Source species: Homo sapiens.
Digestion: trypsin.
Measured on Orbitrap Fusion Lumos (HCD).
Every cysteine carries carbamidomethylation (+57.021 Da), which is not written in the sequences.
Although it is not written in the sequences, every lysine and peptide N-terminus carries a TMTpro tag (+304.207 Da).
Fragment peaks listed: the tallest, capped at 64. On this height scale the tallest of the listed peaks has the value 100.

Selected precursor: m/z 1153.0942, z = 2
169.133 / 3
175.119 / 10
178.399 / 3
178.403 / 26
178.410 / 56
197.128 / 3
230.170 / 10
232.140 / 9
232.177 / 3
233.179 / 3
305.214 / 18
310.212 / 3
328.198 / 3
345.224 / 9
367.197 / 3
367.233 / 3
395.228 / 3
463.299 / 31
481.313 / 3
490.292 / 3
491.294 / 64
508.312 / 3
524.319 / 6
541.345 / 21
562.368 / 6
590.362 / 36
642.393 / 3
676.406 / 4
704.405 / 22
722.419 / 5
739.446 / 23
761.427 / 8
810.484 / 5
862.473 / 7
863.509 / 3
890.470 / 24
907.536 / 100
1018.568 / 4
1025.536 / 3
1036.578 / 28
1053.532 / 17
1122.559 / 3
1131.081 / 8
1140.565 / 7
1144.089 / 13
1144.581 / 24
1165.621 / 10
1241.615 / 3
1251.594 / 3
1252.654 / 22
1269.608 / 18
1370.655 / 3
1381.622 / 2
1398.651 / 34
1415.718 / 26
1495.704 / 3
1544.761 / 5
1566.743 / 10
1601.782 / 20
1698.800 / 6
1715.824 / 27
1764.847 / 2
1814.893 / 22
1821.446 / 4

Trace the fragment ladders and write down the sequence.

The neutral mass of the precursor (m/z 1153.0942, 2+) is 2304.174 Da.

y series, C-terminal end first, starting from the mass of water plus a proton (19.018):
y1 175.119: +156.101 = R
y2 232.140: +57.021 = G
y3 345.224: +113.084 = L/I
y5 541.345: +196.121 = maybe P + V; order not shown
y6 642.393: +101.048 = T
y7 739.446: +97.053 = P
y8 810.484: +71.038 = A
y9 907.536: +97.052 = P
y10 1036.578: +129.042 = E
y11 1165.621: +129.043 = E
y12 1252.654: +87.033 = S
y13 1415.718: +163.064 = Y
y14 1544.761: +129.043 = E
y15 1601.782: +57.021 = G
y16 1715.824: +114.042 = N
y17 1814.893: +99.069 = V
Difference between MH+ and the last y ion: 490.29 = W with the terminal +304.21

Stepping through the b ions from the N-terminus, beginning from a proton (1.007):
b1 491.294: +490.287 = W with the terminal +304.21
b2 590.362: +99.068 = V
b3 704.405: +114.043 = N
b4 761.427: +57.022 = G
b5 890.470: +129.043 = E
b6 1053.532: +163.062 = Y
b7 1140.565: +87.033 = S
b8 1269.608: +129.043 = E
b9 1398.651: +129.043 = E
b10 1495.704: +97.053 = P
b11 1566.743: +71.039 = A
b13 1764.847: +198.104 = maybe P + T; order not shown

The steps fix WVNGEYSEEPAPT<gap 196.121>LGR, where a mass stands for residues that they leave open. L stands for leucine or isoleucine, which have the same mass.

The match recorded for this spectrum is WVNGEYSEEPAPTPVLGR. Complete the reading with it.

196.121 Da is PV, whose residues add up to 196.121.
Its calculated mass is 2304.171 Da, and the precursor gives 2304.174.

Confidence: firm
Annotation: 169.133 PV-CO internal | 175.119 y1 | 197.128 PV internal | 232.140 y2 | 305.214 whole tag | 310.212 PVL internal | 328.198 y3-NH3 | 345.224 y3 | 367.197 PAPT internal | 367.233 PVLG internal | 395.228 PTPV internal | 463.299 a1 | 491.294 b1 | 508.312 PTPVL internal | 524.319 y5-NH3 | 541.345 y5 | 562.368 a2 | 590.362 b2 | 642.393 y6 | 676.406 a3 | 704.405 b3 | 722.419 y7-NH3 | 739.446 y7 | 761.427 b4 | 810.484 y8 | 862.473 a5 | 890.470 b5 | 907.536 y9 | 1018.568 y10-H2O | 1025.536 a6 | 1036.578 y10 | 1053.532 b6 | 1122.559 b7-H2O | 1140.565 b7 | 1144.089 precursor-H2O++ | 1144.581 precursor-NH3++ | 1165.621 y11 | 1241.615 a8 | 1251.594 b8-H2O | 1252.654 y12 | 1269.608 b8 | 1370.655 a9 | 1381.622 b9-NH3 | 1398.651 b9 | 1415.718 y13 | 1495.704 b10 | 1544.761 y14 | 1566.743 b11 | 1601.782 y15 | 1698.800 y16-NH3 | 1715.824 y16 | 1764.847 b13 | 1814.893 y17